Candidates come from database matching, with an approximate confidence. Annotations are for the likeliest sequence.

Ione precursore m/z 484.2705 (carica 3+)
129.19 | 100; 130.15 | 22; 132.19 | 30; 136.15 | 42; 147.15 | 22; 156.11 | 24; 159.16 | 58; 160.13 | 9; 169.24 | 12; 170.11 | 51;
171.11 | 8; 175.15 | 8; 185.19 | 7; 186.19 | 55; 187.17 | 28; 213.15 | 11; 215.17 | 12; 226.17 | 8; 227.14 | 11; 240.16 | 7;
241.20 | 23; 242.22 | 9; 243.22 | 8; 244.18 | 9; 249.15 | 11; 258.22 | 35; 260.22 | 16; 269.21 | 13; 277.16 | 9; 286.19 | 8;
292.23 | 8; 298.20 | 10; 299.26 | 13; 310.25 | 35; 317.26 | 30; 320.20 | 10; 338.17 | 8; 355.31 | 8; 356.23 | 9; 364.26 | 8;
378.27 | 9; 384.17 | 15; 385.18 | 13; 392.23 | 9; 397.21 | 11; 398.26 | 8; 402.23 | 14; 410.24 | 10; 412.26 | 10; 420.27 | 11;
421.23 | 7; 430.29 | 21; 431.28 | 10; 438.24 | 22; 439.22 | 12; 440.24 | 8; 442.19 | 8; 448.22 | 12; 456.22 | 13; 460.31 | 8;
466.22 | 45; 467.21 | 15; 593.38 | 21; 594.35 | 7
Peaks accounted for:
  132.19 y1 +L
  260.22 y2 +K
  317.26 y3 +G
  430.29 y4 +L
  593.38 y5 +Y
  286.19 b2 +WV
  299.26 y3-H2O
  258.22 a2
  136.15 imm(Y)
  159.16 imm(W)
  594.35 y5 M+1
Best candidate: WVDDKTIYLGKL - confident
Mods: none
Theoretical neutral mass: 1449.7868 Da
Matched intensity: 25%
Backbone bonds with an ion: 6 of 11
Source protein: Reiske iron-sulfur protein, mitochondrial (Tb09.211.4700, Q38D40)
Residues: 286-297
Organism: Trypanosoma brucei
Order not fixed by the main ion series: W1-V2, D3-I7

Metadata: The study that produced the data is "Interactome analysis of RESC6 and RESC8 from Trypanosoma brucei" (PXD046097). The specimen is from Trypanosoma brucei. The sample was digested using trypsin. Note that the data were acquired on Orbitrap Fusion Lumos with HCD fragmentation. MS2 resolution: low (0.5 m/z tolerance).